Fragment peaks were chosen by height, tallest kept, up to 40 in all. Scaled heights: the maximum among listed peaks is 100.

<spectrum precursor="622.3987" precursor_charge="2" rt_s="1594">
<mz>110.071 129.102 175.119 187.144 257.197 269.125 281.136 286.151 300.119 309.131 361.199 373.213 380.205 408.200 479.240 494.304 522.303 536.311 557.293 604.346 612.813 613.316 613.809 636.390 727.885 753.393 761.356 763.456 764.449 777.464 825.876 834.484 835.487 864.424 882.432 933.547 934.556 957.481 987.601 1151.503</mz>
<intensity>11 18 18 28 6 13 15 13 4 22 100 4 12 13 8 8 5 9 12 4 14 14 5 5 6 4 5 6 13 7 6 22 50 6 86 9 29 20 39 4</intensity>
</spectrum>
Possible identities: {"KKPIYINVIR": "90%"}
Precursor error: +1.3 ppm; Bond coverage: 3 of 9; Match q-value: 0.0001; Species: Mus musculus; Neutral mass: 1242.783 Da; Order not shown by the fragments: P3-I4, Y5-I9
Ion assignments: 175.119 [y1], 777.464 [y6], 987.601 [y8], 494.304 [y8 2+], 257.197 [b2]
Likely also present: GGGHVAQIYAIR, charge 2, m/z 621.34; its peaks: 309.131 [b4], 408.200 [b5], 479.240 [b6], 522.303 [y4], 834.484 [y7], 933.547 [y8]

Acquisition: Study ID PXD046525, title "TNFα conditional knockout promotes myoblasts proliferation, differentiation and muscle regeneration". The biological source of the sample is Mus musculus. Experimental condition: material: primary myoblasts; genotype: floxed control (Tnf flox); time: 2 days differentiation; extract: nuclear protein fraction. Enzyme used for proteolysis: trypsin. Which instrument and fragmentation? Orbitrap Exploris 480 and HCD.